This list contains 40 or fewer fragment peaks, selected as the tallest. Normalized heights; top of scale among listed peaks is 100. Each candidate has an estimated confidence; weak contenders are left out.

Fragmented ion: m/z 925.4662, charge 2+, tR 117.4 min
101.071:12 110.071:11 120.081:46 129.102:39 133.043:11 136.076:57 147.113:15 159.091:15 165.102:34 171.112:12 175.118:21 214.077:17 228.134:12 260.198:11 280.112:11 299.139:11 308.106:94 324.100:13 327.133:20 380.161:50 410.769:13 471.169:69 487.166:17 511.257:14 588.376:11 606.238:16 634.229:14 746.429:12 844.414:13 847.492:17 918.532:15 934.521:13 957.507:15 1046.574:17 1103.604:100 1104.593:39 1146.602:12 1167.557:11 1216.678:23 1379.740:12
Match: FC[Carbamidomethyl]YYIGGAATSATNILK [high, 90%]
Calculated monoisotopic mass: 1848.9080 Da | Mass error: +5.3 ppm | Intensity explained: 70% | Bond coverage: 11 of 16 | Observed mass: 1848.918 Da
Annotated peaks: 120.08 = imm. F | 129.10 = y1-H2O | 133.04 = imm. C(cam) | 136.08 = imm. Y | 147.11 = y1 | 171.11 = int. IG | 228.13 = int. NI | 260.20 = y2 | 280.11 = a2 | 299.14 = int. YY-CO | 308.11 = b2 | 324.10 = int. C[Carbamidomethyl]Y | 327.13 = int. YY | 471.17 = b3 | 487.17 = int. C[Carbamidomethyl]YY | 588.38 = y5 | 606.24 = a4 | 634.23 = b4 | 746.43 = y7 | 847.49 = y8 | 918.53 = y9 | 1046.57 = y11 | 1103.60 = y12 | 1216.68 = y13 | 1379.74 = y14

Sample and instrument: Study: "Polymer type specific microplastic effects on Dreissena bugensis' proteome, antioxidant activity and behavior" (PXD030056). The sample material stems from Dreissena rostriformis bugensis. Sample conditions: material: digestive gland. The enzyme used for digestion was trypsin. The instrument in this experiment was Q Exactive HF-X.